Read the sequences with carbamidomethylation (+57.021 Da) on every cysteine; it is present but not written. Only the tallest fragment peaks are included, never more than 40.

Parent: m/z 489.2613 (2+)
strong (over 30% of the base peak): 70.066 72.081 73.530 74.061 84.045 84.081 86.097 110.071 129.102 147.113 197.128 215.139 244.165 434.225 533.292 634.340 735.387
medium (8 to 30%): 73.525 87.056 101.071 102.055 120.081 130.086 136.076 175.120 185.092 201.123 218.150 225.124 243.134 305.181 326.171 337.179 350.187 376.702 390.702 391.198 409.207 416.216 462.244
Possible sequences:
1. ELTTVESAK [99%]
Theoretical neutral mass: 976.5077 Da | Mass error: +0.4 ppm | Protein: Multifunctional protein CAD (NEMVEDRAFT_v1g189113, A7SF31) | Residues: 1071-1079 | Measured neutral mass: 976.508 Da | Residues the ladder does not order: E1-L2
Peaks accounted for: 129.102 is y1-18; 86.097 is imm(L/I); 84.081 is imm(K-17); 215.139 is a2; 74.061 is imm(T); 533.292 is y5; 434.225 is y4; 72.081 is imm(V); 735.387 is y7; 147.113 is y1; 84.045 is imm(E-18); 634.340 is y6; 130.086 is y1-17; 305.181 is y3; 102.055 is a1; 201.123 is y2-17; 243.134 is b2; 416.216 is y4-18; 225.124 is b2-18; 218.150 is y2; 326.171 is b3-18

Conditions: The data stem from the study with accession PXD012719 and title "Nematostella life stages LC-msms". The analysed material came from Nematostella vectensis. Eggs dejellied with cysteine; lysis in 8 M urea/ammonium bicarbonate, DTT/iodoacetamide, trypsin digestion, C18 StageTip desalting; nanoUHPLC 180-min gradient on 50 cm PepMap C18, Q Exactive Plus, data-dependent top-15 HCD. enzyme=trypsin. Ions fragmented via HCD.